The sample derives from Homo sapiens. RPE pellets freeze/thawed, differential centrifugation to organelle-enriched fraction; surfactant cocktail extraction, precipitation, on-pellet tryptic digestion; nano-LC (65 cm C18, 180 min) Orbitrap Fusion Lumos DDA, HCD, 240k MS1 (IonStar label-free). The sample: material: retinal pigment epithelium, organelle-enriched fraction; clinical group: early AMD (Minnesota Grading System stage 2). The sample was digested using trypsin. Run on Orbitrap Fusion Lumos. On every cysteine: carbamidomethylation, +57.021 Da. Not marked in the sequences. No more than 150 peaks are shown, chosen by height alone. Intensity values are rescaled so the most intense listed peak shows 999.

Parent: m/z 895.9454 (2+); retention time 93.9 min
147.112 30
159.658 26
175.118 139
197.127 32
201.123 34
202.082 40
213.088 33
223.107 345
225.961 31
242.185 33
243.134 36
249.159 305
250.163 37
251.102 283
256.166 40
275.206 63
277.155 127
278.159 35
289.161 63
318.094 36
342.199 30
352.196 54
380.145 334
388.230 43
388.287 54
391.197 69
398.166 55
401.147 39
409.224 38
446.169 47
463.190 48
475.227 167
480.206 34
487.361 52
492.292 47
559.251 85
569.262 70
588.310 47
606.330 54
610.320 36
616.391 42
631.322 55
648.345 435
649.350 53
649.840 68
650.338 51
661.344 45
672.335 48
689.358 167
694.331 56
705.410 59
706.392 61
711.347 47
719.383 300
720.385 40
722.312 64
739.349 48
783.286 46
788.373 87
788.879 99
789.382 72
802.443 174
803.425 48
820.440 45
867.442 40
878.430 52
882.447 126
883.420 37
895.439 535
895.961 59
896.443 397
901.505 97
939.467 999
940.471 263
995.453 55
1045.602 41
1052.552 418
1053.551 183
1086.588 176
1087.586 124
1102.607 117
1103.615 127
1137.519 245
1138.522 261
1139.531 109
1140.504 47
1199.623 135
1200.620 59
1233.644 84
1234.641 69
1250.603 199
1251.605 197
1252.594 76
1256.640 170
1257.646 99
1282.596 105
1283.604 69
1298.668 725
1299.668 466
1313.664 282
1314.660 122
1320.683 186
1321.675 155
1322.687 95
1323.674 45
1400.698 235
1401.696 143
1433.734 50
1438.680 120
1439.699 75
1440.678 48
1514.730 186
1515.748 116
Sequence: YLNSGGFIGYAPYVNR
Estimated confidence: 0.99
PTMs: none
Chemical formula: C84H119N21O23
Intensity explained: 37%
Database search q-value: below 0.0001
Protein match: Procollagen-lysine,2-oxoglutarate 5-dioxygenase 2 (PLOD2, O00469)
Protein's organism: Homo sapiens
Order not shown by the fragments: Y1-L2, P12-Y13
Peak identities:
- y1, 175.118
- internal SGG, 202.082
- a2, 249.159
- a2 M+1, 250.163
- b2, 277.155
- b2 M+1, 278.159
- y2, 289.161
- y3, 388.230
- b3, 391.197
- y5-NH3, 631.322
- y5, 648.345
- y5 M+1, 649.350
- y6, 719.383
- y6 M+1, 720.385
- b7-NH3, 722.312
- y7, 882.447
- y8, 939.467
- y8 M+1, 940.471
- y9, 1052.552
- y9 M+1, 1053.551
- y10, 1199.623
- y10 M+1, 1200.620
- y11, 1256.640
- y11 M+1, 1257.646
- y12, 1313.664
- y12 M+1, 1314.660
- y13, 1400.698
- y13 M+1, 1401.696
- y14, 1514.730